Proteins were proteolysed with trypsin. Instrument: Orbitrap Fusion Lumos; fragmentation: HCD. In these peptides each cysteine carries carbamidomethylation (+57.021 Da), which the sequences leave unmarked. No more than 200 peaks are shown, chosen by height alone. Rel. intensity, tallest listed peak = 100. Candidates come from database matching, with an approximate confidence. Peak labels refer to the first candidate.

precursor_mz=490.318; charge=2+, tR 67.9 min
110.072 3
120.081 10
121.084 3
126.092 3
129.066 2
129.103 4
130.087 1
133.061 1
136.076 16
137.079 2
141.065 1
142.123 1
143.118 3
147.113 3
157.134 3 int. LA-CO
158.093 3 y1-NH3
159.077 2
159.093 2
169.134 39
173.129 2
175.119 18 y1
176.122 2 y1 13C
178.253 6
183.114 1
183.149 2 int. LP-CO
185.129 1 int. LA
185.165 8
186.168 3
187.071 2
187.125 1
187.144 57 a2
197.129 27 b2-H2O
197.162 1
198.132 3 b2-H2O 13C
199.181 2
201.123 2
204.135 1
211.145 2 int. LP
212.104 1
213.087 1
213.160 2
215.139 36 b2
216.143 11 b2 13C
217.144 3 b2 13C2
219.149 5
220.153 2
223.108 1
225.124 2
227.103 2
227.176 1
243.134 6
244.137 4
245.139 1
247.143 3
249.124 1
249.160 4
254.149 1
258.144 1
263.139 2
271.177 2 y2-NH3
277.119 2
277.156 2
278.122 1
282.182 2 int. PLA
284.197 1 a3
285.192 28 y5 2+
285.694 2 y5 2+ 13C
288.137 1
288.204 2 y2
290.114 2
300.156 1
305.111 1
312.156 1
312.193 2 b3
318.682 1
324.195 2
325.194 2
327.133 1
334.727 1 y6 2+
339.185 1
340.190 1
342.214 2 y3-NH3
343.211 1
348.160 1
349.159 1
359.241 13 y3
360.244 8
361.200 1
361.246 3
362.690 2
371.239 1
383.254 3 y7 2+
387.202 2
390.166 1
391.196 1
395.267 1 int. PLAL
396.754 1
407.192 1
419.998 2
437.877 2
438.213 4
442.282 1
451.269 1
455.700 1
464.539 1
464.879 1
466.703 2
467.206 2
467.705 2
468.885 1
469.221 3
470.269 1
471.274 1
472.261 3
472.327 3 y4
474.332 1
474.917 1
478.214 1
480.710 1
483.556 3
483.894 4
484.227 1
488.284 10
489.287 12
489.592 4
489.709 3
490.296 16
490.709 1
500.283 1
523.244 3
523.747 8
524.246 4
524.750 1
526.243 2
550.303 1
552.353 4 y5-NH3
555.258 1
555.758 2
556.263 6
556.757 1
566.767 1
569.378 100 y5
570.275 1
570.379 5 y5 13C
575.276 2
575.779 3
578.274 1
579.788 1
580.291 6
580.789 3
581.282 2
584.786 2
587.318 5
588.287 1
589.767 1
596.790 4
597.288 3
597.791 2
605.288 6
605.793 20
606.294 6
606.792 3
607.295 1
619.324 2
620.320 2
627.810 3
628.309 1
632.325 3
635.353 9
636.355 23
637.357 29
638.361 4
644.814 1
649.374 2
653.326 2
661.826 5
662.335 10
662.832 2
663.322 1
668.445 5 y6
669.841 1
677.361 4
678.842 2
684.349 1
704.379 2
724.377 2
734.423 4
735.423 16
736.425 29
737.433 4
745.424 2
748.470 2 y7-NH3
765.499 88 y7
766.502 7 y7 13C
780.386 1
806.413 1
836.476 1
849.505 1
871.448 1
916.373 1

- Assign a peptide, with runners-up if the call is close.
  TLPVPLALR [secure]

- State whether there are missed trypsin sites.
  No, none.

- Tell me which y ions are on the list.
  y1, y2, y3, y4, y5, y6 and y7.